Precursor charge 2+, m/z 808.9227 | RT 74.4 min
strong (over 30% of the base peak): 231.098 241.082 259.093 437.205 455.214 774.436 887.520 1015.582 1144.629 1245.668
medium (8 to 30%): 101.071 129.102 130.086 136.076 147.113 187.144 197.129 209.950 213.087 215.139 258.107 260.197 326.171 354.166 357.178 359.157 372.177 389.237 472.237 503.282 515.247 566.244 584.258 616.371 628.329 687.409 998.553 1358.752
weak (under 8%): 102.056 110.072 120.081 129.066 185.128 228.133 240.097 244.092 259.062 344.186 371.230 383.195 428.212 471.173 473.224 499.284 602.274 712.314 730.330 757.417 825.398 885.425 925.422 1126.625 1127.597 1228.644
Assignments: 101.07 [imm. Q]; 102.06 [a_1]; 129.10 [y_1-18]; 130.09 [y_1-17]; 147.11 [y_1]; 185.13 [int AL]; 187.14 [int IT-28]; 197.13 [int IT-18]; 215.14 [int IT]; 228.13 [int LN]; 231.10 [a_2]; 240.10 [int EQ-18]; 241.08 [b_2-18]; 244.09 [int NE]; 258.11 [int EQ]; 259.09 [b_2]; 260.20 [y_2]; 344.19 [a_3]; 354.17 [b_3-18]; 357.18 [int LNE]; 359.16 [int TEQ]; 371.23 [y_3-18]; 372.18 [b_3]; 389.24 [y_3]; 428.21 [int ALNE]; 455.21 [b_4-18]; 472.24 [int ITEQ]; 473.22 [b_4]; 499.28 [y_9-18^2+]; 503.28 [y_4]; 584.26 [b_5-18]; 602.27 [b_5]; 616.37 [y_5]; 687.41 [y_6]; 712.31 [b_6-18]; 730.33 [b_6]; 757.42 [y_7-17]; 774.44 [y_7]; 825.40 [b_7-18]; 887.52 [y_8]; 998.55 [y_9-17]; 1015.58 [y_9]; 1126.63 [y_10-18]; 1127.60 [y_10-17]; 1144.63 [y_10]; 1228.64 [y_11-17]; 1245.67 [y_11]; 1358.75 [y_12]
Proposed sequence: EEITEQISALNELK
ID confidence: 99%
Modifications: none
Monoisotopic mass: 1615.8305 Da
Precursor mass error: +0.2 ppm
Taxon: Clostridioides difficile
Observed mass: 1615.831 Da

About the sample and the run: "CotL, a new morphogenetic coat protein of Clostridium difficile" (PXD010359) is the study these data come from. The biological source of the sample is Clostridioides difficile 630. Experimental condition: strain: 630; material: spores; extract: total spore proteins, urea 8 M. Cleaved with trypsin. Instrument: Q Exactive HF, HCD.